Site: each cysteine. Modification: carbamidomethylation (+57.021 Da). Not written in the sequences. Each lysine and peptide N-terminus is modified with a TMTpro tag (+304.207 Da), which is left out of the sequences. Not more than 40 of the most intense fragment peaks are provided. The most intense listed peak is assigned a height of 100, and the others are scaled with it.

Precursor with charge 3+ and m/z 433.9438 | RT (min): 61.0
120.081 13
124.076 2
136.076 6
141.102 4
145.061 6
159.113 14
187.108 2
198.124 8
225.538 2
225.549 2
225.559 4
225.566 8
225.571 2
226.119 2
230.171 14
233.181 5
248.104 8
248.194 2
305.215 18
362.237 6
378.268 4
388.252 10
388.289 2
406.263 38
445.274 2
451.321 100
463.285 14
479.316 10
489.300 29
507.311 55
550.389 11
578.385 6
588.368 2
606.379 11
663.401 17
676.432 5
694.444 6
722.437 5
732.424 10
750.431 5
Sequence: TTVGSVK
How sure: 98%
Modifications: only the fixed ones | Share of listed intensity explained: 78% | Organism: Rattus norvegicus | Neutral mass: 1298.810 Da
Matched peaks: internal-GS = 145.06, internal-SV-CO = 159.11, internal-SV = 187.11, intact tag = 305.22, a1 = 378.27, y5-H2O^2+ = 388.25, b1 = 406.26, y1 = 451.32, a2 = 479.32, b2-H2O = 489.30, b2 = 507.31, y2 = 550.39, a3 = 578.39, b3-H2O = 588.37, b3 = 606.38, b4 = 663.40, y4-H2O = 676.43, y4 = 694.44, a5 = 722.44, b5-H2O = 732.42, b5 = 750.43

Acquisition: Species sampled: Rattus norvegicus. Sample details: material: whole brain. Peptides were generated by digestion with trypsin. Instrument and fragmentation method: Orbitrap Fusion, HCD.